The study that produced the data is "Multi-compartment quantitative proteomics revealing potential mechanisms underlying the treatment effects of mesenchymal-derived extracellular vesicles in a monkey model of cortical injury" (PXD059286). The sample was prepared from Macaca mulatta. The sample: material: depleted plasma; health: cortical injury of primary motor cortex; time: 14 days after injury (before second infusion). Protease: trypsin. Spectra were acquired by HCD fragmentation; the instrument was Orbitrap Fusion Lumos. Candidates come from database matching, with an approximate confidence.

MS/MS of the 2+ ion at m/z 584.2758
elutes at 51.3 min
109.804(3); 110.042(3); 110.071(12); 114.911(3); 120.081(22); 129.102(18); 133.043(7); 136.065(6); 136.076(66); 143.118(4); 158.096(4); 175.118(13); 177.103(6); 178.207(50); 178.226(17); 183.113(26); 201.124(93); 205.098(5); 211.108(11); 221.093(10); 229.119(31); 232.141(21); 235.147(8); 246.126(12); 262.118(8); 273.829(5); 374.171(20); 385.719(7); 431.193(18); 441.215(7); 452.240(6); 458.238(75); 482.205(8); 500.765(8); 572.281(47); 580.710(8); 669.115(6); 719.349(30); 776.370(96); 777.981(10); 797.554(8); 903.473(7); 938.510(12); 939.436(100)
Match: EVYGFNPEGR, 0.99
Mods: none; Molecular formula: C52H74N14O17; Precursor error: +1.2 ppm; Precursor neutral mass: 1166.537 Da
Annotation:
mz,ion
120.081,immonium F
136.076,immonium Y
175.118,y1
177.103,GF-CO internal
201.124,a2
205.098,GF internal
211.108,b2-H2O
221.093,YG internal
229.119,b2
232.141,y2
262.118,FN internal
374.171,b3-H2O
431.193,b4-H2O
441.215,y4-NH3
458.238,y4
482.205,YGFN internal
572.281,y5
719.349,y6
776.370,y7
939.436,y8